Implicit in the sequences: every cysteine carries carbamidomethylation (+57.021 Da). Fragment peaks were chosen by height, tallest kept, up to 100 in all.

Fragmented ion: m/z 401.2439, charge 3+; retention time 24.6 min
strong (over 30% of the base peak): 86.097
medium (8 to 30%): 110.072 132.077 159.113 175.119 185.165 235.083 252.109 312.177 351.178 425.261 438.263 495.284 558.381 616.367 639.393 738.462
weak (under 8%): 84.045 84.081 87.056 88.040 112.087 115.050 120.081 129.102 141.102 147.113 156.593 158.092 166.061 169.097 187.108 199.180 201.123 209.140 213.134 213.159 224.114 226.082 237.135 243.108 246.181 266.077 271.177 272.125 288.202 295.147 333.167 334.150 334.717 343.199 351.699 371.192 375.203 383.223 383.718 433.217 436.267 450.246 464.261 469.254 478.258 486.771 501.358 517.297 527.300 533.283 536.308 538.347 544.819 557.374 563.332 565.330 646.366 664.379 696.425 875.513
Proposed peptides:
1. IVNHVTLIHR, probability 99%
Modifications: none | Calculated mass: 1200.7091 Da | Share of listed intensity explained: 67% | Cleavages seen: 9 of 9 | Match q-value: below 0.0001
Annotated peaks:
86.097 → Imm-L/I
87.056 → Imm-N
110.072 → Imm-H
112.087 → Imm-R-NH3
156.593 → y2++
158.092 → y1-NH3
175.119 → y1
185.165 → a2
201.123 → VT internal
209.140 → HV-CO internal
213.134 → y3++
213.159 → b2
224.114 → NH-CO internal
237.135 → HV internal
252.109 → NH internal
295.147 → y2-NH3
312.177 → y2
351.178 → VNH internal
425.261 → y3
436.267 → a4
438.263 → y7++
450.246 → VNHV internal
464.261 → b4
486.771 → y8-NH3++
495.284 → y8++
536.308 → y9-NH3++
538.347 → y4
544.819 → y9++
563.332 → b5
639.393 → y5
646.366 → b6-H2O
664.379 → b6
738.462 → y6
875.513 → y7

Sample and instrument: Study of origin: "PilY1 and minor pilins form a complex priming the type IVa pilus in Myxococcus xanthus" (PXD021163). The biological source of the sample is Myxococcus xanthus DK 1622. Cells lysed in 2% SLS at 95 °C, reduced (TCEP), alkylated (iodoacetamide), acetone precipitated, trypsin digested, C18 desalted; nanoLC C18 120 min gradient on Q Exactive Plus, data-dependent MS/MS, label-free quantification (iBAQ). Experimental condition: strain: DK1622 derivative. Proteins were subjected to digestion with trypsin.